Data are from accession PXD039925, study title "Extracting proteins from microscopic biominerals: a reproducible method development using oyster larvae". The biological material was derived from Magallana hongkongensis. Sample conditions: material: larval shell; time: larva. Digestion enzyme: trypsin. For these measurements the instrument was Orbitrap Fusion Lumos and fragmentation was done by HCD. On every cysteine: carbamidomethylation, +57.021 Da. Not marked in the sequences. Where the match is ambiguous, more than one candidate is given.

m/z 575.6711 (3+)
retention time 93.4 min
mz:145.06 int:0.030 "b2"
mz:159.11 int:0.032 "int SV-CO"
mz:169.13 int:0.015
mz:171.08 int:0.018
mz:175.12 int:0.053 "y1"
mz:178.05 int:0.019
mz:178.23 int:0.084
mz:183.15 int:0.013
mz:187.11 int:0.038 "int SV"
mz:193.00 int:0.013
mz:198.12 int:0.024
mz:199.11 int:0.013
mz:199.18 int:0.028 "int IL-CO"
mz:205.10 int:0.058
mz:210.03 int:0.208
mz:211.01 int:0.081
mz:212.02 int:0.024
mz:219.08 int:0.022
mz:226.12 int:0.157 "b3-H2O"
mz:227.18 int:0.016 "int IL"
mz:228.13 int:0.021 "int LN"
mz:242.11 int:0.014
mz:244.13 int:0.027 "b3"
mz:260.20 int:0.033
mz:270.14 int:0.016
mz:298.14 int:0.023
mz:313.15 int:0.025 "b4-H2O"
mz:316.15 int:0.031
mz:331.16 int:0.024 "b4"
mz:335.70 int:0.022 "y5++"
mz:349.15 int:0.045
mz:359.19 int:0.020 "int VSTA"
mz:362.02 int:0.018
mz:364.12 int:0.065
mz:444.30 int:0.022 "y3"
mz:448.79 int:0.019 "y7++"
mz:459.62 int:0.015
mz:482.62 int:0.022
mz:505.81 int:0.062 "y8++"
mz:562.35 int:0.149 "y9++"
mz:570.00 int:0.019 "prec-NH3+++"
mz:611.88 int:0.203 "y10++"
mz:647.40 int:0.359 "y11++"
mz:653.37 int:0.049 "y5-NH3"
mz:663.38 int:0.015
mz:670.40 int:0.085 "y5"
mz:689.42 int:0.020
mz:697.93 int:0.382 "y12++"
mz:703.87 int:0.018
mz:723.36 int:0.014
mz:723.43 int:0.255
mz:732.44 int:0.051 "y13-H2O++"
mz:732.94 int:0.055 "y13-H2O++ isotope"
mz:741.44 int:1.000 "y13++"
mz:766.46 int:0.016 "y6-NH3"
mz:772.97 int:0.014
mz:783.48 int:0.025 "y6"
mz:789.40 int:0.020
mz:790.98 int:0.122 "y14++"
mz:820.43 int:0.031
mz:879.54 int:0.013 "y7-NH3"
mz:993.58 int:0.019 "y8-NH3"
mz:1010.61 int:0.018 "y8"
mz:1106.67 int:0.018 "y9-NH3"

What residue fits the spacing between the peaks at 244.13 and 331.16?
The residue matching the gap of 87.03 is serine (S), residue mass 87.03.

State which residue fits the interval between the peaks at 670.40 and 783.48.
The gap is 113.08, which matches leucine or isoleucine (L/I), residue mass 113.08.

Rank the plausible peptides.
1. GSVSTAVLNILPELRR: 0.99

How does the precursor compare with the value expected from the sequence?
We calculate m/z 575.6721, so the error is -1.7 ppm.

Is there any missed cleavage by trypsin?
The missed-cleavage count is 1, with no cut after R15.

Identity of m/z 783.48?
At m/z 783.48 the ion is y6, which denotes the last 6 residues (LPELRR), charge 1+.